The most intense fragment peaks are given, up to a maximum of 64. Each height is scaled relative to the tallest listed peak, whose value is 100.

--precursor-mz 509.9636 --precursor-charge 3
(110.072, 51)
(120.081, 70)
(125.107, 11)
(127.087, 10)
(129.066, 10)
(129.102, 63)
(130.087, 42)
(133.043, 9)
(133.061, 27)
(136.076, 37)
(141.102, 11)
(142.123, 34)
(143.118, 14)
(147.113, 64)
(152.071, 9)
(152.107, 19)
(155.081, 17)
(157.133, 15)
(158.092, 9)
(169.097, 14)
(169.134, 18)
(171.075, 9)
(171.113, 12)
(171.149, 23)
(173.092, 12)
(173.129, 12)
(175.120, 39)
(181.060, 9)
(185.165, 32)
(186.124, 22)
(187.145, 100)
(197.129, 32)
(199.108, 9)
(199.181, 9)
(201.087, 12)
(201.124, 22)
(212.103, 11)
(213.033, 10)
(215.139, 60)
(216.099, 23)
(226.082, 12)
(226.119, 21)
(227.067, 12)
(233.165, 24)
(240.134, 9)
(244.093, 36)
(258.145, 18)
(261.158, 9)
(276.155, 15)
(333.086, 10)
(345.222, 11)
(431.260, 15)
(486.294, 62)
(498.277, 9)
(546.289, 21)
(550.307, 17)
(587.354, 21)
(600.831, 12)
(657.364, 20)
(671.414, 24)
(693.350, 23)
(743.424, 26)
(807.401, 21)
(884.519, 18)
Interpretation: LTLTSQNVK(+57.02)PLEK
Certainty: 90%
Modified residues: carbamidomethylation on K9; Molecular formula: C67H118N18O22; Precursor mass error: +1.4 ppm; Matched intensity: 38%; Cleavages seen: 8 of 12; Protein match: Small ribosomal subunit protein uS10 (rps-20, Q8WQA8); Species: Caenorhabditis elegans
Fragment assignments: 187.145 -> a2+, 147.113 -> y1+, 129.102 -> y1-H2O+, 486.294 -> y4+, 215.139 -> b2+, 130.087 -> y1-NH3+, 197.129 -> b2-H2O+, 671.414 -> y5+, 657.364 -> y11++, 884.519 -> y7+, 258.145 -> y2-H2O+, 550.307 -> y9++, 276.155 -> y2+, 600.831 -> y10++, 498.277 -> y8-NH3++

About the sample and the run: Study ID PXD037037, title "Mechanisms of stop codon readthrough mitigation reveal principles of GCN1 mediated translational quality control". Organisms in this study: Caenorhabditis elegans and Homo sapiens. Cleaved with trypsin. Data were collected with HCD fragmentation on Q Exactive HF.